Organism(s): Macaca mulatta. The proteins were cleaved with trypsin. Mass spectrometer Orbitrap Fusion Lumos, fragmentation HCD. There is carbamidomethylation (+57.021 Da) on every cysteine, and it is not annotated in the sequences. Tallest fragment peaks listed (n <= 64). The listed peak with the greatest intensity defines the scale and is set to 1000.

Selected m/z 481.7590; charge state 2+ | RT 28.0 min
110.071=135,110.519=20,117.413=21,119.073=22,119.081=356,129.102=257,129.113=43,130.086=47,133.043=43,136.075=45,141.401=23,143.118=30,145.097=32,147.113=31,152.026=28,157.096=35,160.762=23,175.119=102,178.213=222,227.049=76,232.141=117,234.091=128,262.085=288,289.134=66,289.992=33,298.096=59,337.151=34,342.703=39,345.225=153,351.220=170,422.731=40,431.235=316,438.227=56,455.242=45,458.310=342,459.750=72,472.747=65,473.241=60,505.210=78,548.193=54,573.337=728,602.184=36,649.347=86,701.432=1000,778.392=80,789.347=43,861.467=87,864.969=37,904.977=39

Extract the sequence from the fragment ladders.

The 2+ precursor at m/z 481.7590 corresponds to a neutral mass of 961.503 Da.

Reading from the C-terminal end, the y series starts at water plus a proton (19.018):
y1 175.119: +156.101 = R
y2 232.141: +57.022 = G
y3 345.225: +113.084 = L/I
y4 458.310: +113.085 = L/I
y5 573.337: +115.027 = D
y6 701.432: +128.095 = K
y7 861.467: +160.035 = C(+57.02)
What remains between the final y ion and the whole peptide (MH+)? 101.04 = T

Reading the b ions from the N-terminus, with a proton (1.007) as the start:
b2 262.085: +261.078 = a gap that could be C(+57.02) + T, or M(+15.99) + N
b4 505.210: +243.125 = a gap that could be D + K, or R + S

Answer: the peptide is TCKDLLGR, with calculated mass 961.502 Da. Telling L from I takes more than these masses.

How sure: near certain, 99%
Ions assigned: 129.113 [immonium R]; 133.043 [immonium C(cam)]; 175.119 [y1]; 232.141 [y2]; 234.091 [a2]; 262.085 [b2]; 289.134 [int. CK]; 342.703 [y6-NH3++]; 345.225 [y3]; 351.220 [y6++]; 431.235 [y7++]; 458.310 [y4]; 472.747 [parent-H2O++]; 473.241 [parent-NH3++]; 505.210 [b4]; 573.337 [y5]; 701.432 [y6]; 861.467 [y7]